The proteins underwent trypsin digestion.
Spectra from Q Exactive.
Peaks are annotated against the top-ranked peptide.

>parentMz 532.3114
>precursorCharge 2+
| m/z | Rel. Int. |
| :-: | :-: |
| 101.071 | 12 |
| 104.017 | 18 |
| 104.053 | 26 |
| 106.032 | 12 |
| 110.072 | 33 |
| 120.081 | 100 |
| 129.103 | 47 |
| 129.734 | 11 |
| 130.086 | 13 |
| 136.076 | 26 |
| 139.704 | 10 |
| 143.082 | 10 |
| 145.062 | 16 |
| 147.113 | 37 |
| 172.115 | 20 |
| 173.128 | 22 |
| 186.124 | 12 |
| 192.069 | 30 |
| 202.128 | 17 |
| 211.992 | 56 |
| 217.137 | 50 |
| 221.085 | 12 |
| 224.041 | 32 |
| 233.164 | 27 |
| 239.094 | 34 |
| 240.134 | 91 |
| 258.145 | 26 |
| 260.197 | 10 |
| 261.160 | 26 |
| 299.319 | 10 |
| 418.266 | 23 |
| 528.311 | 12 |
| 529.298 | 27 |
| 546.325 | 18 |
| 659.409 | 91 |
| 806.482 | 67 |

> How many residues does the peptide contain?
It contains 10 residues.

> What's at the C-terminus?
The residue is lysine (K).

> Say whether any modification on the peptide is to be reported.
No, none.

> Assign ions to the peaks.
147.113 y1, 260.197 y2, 418.266 y4, 546.325 y5, 659.409 y6, 806.482 y7, 145.062 b2, 258.145 b3, 129.103 y1-H2O, 130.086 y1-NH3, 528.311 y5-H2O, 529.298 y5-NH3, 240.134 b3-H2O, 233.164 int LF-CO, 261.160 int LF, 101.071 Q immonium, 120.081 F immonium

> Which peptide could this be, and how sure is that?
GSLFLQGTLK (confidence 99%)

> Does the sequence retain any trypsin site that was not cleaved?
It has none.